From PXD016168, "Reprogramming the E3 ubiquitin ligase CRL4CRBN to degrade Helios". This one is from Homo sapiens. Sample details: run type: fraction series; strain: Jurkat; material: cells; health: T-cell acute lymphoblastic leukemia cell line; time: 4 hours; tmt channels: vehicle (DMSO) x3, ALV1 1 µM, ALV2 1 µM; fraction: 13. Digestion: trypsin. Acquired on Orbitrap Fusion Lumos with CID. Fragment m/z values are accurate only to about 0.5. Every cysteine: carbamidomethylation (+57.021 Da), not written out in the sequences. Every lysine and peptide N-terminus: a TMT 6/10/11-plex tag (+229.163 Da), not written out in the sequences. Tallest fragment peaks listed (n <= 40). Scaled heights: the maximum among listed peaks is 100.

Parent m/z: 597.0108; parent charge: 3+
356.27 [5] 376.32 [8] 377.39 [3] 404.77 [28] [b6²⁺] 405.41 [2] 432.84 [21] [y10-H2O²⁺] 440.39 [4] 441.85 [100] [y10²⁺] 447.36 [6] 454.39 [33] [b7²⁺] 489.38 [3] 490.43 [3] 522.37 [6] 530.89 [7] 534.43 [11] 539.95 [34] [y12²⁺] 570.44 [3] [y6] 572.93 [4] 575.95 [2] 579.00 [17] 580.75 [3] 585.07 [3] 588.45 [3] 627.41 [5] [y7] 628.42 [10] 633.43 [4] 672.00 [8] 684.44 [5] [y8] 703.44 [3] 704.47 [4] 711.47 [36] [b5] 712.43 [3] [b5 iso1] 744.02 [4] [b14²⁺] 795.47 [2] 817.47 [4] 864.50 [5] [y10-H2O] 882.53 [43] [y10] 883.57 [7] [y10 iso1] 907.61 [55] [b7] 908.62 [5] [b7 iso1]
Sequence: AAPELPVPTGGPAVGAR, probability 90%
Molecular formula: C77[13C]4H134N21[15N]O23
Calculated monoisotopic mass: 1788.0097 Da
Mass error: +0.5 ppm
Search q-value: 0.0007
Protein's organism: Homo sapiens
Neutral mass: 1788.011 Da
Peptide ends: one end was not made by the enzyme
Residues the ladder does not order: A1-L5, P8-T9, P12-V14, G15-R17